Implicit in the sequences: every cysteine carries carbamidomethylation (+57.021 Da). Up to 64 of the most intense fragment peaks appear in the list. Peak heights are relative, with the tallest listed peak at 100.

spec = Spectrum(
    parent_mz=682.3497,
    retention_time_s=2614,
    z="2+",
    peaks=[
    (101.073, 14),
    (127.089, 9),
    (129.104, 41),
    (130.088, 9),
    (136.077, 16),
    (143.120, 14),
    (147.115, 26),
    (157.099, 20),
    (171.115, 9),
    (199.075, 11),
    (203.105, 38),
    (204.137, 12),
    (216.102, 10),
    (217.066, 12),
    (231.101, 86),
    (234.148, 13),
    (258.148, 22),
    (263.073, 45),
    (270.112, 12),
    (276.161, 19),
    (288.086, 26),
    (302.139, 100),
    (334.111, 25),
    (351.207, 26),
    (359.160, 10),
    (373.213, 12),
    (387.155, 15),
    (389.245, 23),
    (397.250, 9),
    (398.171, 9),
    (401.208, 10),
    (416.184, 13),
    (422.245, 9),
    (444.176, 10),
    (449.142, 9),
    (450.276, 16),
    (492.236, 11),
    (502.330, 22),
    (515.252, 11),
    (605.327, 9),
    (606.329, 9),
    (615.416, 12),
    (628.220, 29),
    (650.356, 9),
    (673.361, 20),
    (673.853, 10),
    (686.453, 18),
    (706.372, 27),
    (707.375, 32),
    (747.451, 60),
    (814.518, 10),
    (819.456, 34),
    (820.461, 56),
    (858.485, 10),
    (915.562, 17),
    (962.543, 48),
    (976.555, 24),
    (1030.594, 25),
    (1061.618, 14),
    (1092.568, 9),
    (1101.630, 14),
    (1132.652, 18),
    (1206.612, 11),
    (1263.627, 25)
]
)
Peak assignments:
mz,ion
147.115,y1 +K
276.161,y2 +E
389.245,y3 +I
502.330,y4 +L
615.416,y5 +L
686.453,y6 +A
814.518,y7 +Q
915.562,y8 +T
1030.594,y9 +D
1101.630,y10 +A
263.073,b2 +M[Oxidation]D
334.111,b3 +A
449.142,b4 +D
129.104,y1-H2O
130.088,y1-NH3
258.148,y2-H2O
199.075,b2-CH4SO
270.112,b3-CH4SO
650.356,precursor-CH4SO^2
416.184,int(ADTQ)
101.073,imm(Q)
Proposed sequence: M[Oxidation]DADTQALLIEK
Posterior probability: 0.99
Mods: oxidation on M1 | Theoretical neutral mass: 1362.6701 Da | Matched intensity: 29% | Bond coverage: 10 of 11 | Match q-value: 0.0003 | From protein: BMC domain-containing protein (BTBSAS_20040, A0A1D2K2J0) | Organism: Brochothrix thermosphacta | Neutral mass: 1362.685 Da | Stretches of unproven order: M1-D2
Likely co-fragmented peptide: TEAVSQPTVVFGK (2+, m/z 681.88): y2 204.137, b2 231.101, b3 302.139, y3 351.207, b4 401.208, y4 450.276, y7 747.451, y9 962.543, y10 1061.618, y11 1132.652

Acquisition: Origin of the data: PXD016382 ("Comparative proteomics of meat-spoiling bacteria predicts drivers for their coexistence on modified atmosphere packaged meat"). Experimental condition: material: bacterial cells; medium: meat simulation medium; time: exponential growth phase. The sample was digested using trypsin. Instrument and fragmentation method: Q Exactive HF-X, HCD.